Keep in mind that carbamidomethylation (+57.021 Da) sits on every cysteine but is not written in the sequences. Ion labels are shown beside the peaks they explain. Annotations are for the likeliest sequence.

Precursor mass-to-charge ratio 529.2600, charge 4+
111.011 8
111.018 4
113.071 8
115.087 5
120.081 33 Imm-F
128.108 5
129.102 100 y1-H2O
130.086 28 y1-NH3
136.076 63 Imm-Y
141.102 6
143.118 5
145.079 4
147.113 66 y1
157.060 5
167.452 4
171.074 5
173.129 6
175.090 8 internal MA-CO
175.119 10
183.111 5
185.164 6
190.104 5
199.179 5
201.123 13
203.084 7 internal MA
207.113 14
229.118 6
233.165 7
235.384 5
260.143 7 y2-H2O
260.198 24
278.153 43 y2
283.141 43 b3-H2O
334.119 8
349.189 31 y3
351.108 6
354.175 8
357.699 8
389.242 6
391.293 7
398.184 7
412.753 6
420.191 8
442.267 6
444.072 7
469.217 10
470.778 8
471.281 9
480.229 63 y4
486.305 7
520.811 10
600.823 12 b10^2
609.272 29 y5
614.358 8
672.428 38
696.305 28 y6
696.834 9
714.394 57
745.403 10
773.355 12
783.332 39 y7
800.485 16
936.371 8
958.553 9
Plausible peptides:
1. DGKKYKLFYGMSSEMAMK (confidence 90%)
Mods: none | Monoisotopic mass: 2113.0046 Da | Precursor neutral mass: 2113.011 Da

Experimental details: The analysed material came from Homo sapiens. Digestion was done with trypsin. Spectra were acquired by HCD fragmentation.